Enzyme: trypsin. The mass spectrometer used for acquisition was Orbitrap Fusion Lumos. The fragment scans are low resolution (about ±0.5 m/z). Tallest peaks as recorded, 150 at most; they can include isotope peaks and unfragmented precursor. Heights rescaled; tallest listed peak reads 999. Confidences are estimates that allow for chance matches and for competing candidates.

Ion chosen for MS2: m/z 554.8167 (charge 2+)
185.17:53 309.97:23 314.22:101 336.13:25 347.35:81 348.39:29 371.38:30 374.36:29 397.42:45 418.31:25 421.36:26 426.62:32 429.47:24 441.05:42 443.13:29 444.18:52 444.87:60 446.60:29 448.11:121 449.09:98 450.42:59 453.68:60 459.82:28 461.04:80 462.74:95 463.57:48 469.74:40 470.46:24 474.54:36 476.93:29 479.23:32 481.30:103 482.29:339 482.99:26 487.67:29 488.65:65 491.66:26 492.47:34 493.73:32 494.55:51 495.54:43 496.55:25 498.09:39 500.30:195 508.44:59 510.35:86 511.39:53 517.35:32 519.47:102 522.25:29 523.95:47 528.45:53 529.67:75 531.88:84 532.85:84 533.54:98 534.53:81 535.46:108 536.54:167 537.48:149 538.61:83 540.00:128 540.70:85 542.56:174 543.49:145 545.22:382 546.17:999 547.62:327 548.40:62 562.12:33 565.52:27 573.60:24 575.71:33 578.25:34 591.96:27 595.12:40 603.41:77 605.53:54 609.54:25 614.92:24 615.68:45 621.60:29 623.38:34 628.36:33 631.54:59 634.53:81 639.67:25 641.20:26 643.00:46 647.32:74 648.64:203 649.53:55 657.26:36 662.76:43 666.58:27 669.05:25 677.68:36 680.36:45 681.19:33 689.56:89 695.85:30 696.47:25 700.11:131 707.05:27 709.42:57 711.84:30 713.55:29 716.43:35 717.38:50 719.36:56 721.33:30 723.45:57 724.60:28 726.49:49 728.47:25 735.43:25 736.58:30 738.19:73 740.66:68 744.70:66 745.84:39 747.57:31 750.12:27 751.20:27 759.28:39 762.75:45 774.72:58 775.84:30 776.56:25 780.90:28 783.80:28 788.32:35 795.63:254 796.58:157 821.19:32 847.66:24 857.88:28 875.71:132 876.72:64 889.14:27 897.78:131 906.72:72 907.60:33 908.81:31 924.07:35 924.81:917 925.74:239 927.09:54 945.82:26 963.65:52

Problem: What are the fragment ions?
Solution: y3+ at 347.35, y5+ at 547.62, y6+ at 648.64, y7+ at 795.63, y8+ at 924.81, y9++ at 519.47, b3+ at 314.22, b8+ at 875.71, parent-H2O++ at 546.17, y7+ isotope at 796.58, b8+ isotope at 876.72, y8+ isotope at 925.74

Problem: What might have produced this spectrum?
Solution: AIEFTSILSK, probability 0.99

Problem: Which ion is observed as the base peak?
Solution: m/z: 546.17 | Ion: parent-H2O++ | Description: the whole peptide after loss of water

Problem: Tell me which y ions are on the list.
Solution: y3, y5, y6, y7, y8 and y9.

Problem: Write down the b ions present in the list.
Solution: b3 and b8.

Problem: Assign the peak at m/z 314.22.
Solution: The peak at m/z 314.22 belongs to b3+, i.e. the first 3 residues (AIE), charge 1+.